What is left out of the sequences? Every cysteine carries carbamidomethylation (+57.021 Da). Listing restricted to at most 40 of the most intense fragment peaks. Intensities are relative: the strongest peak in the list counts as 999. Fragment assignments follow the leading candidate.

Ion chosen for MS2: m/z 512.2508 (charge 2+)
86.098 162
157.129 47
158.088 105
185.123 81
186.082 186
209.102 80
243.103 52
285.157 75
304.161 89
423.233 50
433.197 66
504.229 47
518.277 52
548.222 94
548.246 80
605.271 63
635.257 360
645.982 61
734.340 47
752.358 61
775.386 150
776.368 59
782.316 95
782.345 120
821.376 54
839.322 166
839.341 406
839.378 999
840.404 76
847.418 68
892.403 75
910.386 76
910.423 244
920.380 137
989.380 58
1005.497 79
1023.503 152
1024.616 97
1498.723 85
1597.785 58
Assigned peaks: y4 (518.277), y6 +SM(+15.99) (752.358), y7 +S (839.378), y8 +A (910.423), y6-H2O (734.340), y7-CH4SO (775.386), y7-H2O (821.376), y8-H2O (892.403), p (1023.503), imm(L/I) (86.098)
Possible peptides:
1. IASSM(+15.99)LEEK: 99%
Modified residues: oxidation on M5 | Calculated monoisotopic mass: 1022.4954 Da | Precursor mass error: -8.2 ppm | Explained intensity: 39% | Backbone bonds with an ion: 4 of 8 | Protein: Transcription antitermination protein NusB (nusB, O24853) | Protein positions: 28-36 | Organism: Helicobacter pylori | Observed mass: 1022.487 Da

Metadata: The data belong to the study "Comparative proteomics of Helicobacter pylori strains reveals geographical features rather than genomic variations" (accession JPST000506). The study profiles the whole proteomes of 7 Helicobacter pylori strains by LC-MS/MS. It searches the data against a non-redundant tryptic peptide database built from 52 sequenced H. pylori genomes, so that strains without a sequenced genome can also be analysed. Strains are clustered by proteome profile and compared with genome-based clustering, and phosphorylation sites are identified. Sample conditions: organism: Helicobacter pylori. Peptides were generated by digestion with trypsin.